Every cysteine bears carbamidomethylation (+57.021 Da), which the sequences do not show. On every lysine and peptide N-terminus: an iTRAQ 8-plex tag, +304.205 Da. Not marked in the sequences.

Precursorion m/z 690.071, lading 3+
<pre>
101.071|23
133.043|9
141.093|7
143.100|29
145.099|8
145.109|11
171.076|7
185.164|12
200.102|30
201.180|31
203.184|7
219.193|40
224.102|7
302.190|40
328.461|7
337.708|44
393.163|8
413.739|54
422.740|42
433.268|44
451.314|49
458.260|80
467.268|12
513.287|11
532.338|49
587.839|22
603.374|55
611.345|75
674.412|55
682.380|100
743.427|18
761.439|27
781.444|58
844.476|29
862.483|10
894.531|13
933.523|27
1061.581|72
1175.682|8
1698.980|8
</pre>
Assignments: 682.380 = y3; 611.345 = y2; 1061.581 = b8; 781.444 = y4; 603.374 = b3; 674.412 = b4; 532.338 = b2; 451.314 = y1; 433.268 = b1; 200.102 = internal AQ; 844.476 = b6-H2O; 761.439 = b5; 933.523 = b7; 101.071 = imm(Q); 743.427 = b5-H2O; 894.531 = y5; 862.483 = b6; 133.043 = imm(C(cam))
ID: QVAASTAQLLVACK
Estimated confidence: firm, 99%
Next best: none
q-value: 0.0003
Residues whose order the peaks leave open: none

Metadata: The proteins underwent trypsin digestion. Instrument of acquisition: Q Exactive.